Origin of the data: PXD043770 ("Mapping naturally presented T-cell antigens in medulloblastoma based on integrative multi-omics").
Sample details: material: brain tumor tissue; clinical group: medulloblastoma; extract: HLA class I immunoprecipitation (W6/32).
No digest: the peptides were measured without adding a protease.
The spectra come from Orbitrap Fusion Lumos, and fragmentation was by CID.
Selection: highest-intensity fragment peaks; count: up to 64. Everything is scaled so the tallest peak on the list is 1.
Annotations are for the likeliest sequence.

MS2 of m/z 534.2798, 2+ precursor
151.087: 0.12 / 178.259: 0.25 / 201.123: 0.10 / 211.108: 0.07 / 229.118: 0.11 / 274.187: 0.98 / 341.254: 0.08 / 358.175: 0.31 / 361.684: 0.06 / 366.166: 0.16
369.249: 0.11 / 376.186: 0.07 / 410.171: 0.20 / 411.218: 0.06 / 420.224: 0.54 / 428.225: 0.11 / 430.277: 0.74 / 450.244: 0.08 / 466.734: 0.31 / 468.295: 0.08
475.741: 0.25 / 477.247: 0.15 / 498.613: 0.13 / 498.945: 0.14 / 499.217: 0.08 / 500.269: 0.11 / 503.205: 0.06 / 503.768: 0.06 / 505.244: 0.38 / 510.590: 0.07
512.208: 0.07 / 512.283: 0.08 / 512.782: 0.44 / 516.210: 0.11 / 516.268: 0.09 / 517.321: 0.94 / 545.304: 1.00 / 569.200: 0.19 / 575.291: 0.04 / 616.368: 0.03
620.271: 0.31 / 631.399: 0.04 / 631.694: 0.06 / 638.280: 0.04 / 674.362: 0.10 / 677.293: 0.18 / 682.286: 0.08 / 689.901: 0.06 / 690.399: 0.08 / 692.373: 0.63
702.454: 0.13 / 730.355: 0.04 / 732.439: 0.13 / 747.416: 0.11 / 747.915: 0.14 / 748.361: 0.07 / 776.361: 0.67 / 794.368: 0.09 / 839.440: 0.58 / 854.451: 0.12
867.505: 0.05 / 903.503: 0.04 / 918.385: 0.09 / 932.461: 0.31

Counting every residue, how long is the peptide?
Residue count: 9.

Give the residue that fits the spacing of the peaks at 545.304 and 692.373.
Measured gap 147.069 versus residue mass 147.068: a match to phenylalanine (F).

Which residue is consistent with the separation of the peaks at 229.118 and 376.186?
A gap of 147.068 fits phenylalanine (F), residue mass 147.068.

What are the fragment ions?
  274.187 y(2)
  430.277 y(4)
  545.304 y(5)
  692.373 y(6)
  839.440 y(7)
  420.224 y(7)++
  229.118 b(2)
  376.186 b(3)
  638.280 b(5)
  794.368 b(7)
  475.741 b(8)++
  674.362 y(6)-H2O
  411.218 y(7)-H2O++
  211.108 b(2)-H2O
  358.175 b(3)-H2O
  505.244 b(4)-H2O
  620.271 b(5)-H2O
  677.293 b(6)-H2O
  776.361 b(7)-H2O
  932.461 b(8)-H2O
  466.734 b(8)-H2O++
  201.123 a(2)
  410.171 int. FFD
  428.225 int. DGVR

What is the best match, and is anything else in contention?
EVFFDGVRV
Est. probability: 99%

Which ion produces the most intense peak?
m/z 545.304 is due to y(5), that is, the last 5 residues (DGVRV), charge 1+.

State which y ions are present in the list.
y2, y4, y5, y6 and y7.